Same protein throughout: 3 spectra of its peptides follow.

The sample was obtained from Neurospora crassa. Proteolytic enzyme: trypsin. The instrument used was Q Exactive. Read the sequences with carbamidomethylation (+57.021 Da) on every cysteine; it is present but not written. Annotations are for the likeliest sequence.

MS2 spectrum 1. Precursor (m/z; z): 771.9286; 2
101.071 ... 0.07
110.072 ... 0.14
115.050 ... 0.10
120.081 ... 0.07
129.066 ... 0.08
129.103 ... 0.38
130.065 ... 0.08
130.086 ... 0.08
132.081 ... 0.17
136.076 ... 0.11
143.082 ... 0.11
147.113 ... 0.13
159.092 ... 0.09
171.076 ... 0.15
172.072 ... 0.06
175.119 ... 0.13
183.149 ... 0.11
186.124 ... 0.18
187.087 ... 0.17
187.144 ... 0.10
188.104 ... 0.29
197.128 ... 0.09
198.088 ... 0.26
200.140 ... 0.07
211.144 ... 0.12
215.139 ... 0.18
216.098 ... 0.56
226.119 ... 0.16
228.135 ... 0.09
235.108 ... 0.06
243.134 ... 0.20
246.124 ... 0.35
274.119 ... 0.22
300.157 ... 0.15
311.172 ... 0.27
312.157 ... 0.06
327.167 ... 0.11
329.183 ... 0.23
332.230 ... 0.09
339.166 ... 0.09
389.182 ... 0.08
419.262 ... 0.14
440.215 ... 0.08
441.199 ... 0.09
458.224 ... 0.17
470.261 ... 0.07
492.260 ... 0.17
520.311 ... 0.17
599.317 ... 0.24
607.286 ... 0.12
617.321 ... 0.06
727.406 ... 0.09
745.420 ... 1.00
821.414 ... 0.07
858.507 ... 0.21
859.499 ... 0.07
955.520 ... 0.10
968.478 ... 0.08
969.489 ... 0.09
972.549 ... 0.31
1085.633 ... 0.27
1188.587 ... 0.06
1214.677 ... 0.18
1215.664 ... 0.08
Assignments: 147.113 is y1 | 332.230 is y3 | 419.262 is y4 | 520.311 is y5 | 745.420 is y7 | 858.507 is y8 | 972.549 is y9 | 1085.633 is y10 | 1214.677 is y11 | 216.098 is b2 | 329.183 is b3 | 458.224 is b4 | 129.103 is y1-H2O | 130.086 is y1-NH3 | 727.406 is y7-H2O | 955.520 is y9-NH3 | 198.088 is b2-H2O | 311.172 is b3-H2O | 312.157 is b3-NH3 | 440.215 is b4-H2O | 441.199 is b4-NH3 | 188.104 is a2 | 183.149 is int(LP-CO) | 186.124 is int(GK) | 187.144 is int(TL-CO) | 197.128 is int(TL-H2O) | 200.140 is int(LN-CO) | 211.144 is int(LP) | 215.139 is int(TL) | 226.119 is int(PQ) | 228.135 is int(LN) | 243.134 is int(LE) | 327.167 is int(PQT) | 470.261 is int(LELN) | 599.317 is int(PQTSGK) | 101.071 is immonium Q
ID: NTLELNLPQTSGKK
Conf.: near certain

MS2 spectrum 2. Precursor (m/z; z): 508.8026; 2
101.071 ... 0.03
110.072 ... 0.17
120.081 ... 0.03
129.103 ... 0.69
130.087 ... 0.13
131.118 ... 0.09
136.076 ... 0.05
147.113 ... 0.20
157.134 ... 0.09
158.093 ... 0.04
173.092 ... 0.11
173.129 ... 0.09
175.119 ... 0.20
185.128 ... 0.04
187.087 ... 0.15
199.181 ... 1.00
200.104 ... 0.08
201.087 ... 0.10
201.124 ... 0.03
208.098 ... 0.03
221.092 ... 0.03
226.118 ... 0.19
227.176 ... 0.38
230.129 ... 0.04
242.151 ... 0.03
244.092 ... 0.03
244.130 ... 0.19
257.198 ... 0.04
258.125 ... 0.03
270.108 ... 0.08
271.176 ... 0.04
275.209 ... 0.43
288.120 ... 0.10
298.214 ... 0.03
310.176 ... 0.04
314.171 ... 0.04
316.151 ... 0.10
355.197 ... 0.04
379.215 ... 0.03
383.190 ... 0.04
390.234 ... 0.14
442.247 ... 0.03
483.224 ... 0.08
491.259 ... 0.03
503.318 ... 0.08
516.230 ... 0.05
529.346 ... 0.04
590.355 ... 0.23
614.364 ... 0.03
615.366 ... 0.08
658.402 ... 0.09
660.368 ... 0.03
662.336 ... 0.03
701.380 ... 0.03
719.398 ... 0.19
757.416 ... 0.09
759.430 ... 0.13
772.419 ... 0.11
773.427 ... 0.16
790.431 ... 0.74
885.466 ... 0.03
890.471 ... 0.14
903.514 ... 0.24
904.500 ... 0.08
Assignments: 147.113 is y1 | 275.209 is y2 | 390.234 is y3 | 503.318 is y4 | 590.355 is y5 | 719.398 is y6 | 790.431 is y7 | 903.514 is y8 | 227.176 is b2 | 298.214 is b3 | 129.103 is y1-H2O | 130.087 is y1-NH3 | 257.198 is y2-H2O | 701.380 is y6-H2O | 772.419 is y7-H2O | 199.181 is a2 | 157.134 is int(LA-CO) | 173.092 is int(AE-CO) | 173.129 is int(SL-CO) | 185.128 is int(LA) | 201.087 is int(AE) | 201.124 is int(SL) | 244.130 is int(DK) | 270.108 is int(AES-H2O) | 288.120 is int(AES) | 314.171 is int(LAE) | 316.151 is int(SLD)
ID: ILAESLDKK
Conf.: near certain

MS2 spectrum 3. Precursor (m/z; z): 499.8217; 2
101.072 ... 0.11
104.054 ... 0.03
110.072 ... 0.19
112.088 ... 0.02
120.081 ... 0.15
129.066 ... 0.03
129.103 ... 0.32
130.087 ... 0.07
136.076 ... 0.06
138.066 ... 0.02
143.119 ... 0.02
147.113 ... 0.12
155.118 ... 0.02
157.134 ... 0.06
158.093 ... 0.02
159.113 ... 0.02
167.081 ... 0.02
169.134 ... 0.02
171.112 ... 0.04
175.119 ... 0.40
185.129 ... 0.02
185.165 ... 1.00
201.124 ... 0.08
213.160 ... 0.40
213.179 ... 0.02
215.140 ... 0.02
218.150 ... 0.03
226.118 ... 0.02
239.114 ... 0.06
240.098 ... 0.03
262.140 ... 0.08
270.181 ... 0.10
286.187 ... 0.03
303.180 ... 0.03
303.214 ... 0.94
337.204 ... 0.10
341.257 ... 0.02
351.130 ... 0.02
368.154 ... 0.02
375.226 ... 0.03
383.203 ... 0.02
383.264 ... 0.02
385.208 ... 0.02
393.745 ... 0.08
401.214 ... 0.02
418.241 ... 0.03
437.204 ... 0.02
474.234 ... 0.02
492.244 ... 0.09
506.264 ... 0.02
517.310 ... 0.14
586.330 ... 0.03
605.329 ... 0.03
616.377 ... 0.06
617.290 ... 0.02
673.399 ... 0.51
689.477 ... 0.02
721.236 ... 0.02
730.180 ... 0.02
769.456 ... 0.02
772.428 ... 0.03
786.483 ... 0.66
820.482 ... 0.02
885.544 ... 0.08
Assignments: 175.119 is y1 | 303.214 is y2 | 418.241 is y3 | 517.310 is y4 | 616.377 is y5 | 673.399 is y6 | 337.204 is y6^2 | 786.483 is y7 | 393.745 is y7^2 | 885.544 is y8 | 213.160 is b2 | 383.264 is b4 | 158.093 is y1-NH3 | 286.187 is y2-NH3 | 401.214 is y3-NH3 | 769.456 is y7-NH3 | 185.165 is a2 | 143.119 is int(LG-CO) | 171.112 is int(LG) | 270.181 is int(VLG) | 112.088 is immonium R-NH3
ID: IVLGVVDKR
Conf.: near certain

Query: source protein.
Nucleolar protein 56 (NCU06943, Q7S0H3).

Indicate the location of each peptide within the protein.
NTLELNLPQTSGKK (80-93), IVLGVVDKR (96-104), ILAESLDKK (290-298).

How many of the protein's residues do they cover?
Residue count: 32 covered of 521 total (6%).